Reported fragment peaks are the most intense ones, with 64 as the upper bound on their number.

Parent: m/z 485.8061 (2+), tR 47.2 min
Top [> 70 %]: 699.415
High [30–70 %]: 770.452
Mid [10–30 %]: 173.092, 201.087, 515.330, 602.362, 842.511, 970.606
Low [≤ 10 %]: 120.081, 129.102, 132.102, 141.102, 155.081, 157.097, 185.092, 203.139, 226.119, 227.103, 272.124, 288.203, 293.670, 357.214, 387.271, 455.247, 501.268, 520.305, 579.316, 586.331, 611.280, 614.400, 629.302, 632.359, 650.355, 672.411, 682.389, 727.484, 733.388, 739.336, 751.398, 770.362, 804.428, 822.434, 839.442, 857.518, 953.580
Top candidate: KDLVVQRL [90%]
Molecular formula: C43H79N13O12
Calculated monoisotopic mass: 969.5971 Da
Backbone bonds with an ion: 6 of 7
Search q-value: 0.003
Protein: ATP-dependent 6-phosphofructokinase, liver type (PFKL, P17858)
Organism: Homo sapiens
Order taken from the database: V5-Q6
Identified fragments:
ion	m/z
y1	132.102
b2-H2O	226.119
b2-NH3	227.103
y2	288.203
b3	357.214
y4	515.330
y5	614.400
y6	727.484
y7	842.511
precursor	970.606
Likely interfering peptide: AEAPSQVRL, 2+, precursor 485.77. Ions: b2 201.087, b3 272.124, y3 387.271, y5 602.362, y6 699.415, y7 770.452, b8 839.442

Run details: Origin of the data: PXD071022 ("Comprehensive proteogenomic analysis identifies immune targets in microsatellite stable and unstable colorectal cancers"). Source species: Homo sapiens. The workflow contained no protease digestion step. Mass spectrometer: Orbitrap Ascend.